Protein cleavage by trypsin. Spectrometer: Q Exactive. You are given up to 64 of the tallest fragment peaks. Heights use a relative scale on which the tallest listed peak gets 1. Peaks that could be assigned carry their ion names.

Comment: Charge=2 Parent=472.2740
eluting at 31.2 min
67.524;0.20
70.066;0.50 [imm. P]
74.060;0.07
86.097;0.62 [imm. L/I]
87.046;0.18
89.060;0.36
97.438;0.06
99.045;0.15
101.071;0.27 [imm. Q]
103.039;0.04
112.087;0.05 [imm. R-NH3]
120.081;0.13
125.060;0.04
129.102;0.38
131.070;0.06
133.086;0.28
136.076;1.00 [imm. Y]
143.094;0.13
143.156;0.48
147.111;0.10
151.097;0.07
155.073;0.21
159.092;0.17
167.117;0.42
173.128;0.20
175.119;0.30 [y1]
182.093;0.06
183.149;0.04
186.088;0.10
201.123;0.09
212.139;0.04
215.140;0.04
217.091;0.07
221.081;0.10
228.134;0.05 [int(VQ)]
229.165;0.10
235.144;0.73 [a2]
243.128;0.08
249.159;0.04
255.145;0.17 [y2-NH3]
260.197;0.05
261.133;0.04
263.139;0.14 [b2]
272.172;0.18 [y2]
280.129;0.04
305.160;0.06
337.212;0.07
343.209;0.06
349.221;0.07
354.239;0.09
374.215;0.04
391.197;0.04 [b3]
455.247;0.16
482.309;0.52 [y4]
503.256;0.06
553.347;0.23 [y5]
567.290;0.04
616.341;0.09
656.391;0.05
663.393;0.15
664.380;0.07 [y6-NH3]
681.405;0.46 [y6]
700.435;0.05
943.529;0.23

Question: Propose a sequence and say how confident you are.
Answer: YVQAPLPR
Conf.: very strong, 99%
Not ruled out: -

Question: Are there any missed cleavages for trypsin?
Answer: It has none.

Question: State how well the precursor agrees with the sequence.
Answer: Calculated m/z 472.2716 implies an error of +5.0 ppm.

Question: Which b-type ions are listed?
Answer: b2 and b3.

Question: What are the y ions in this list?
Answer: y1, y2, y4, y5 and y6.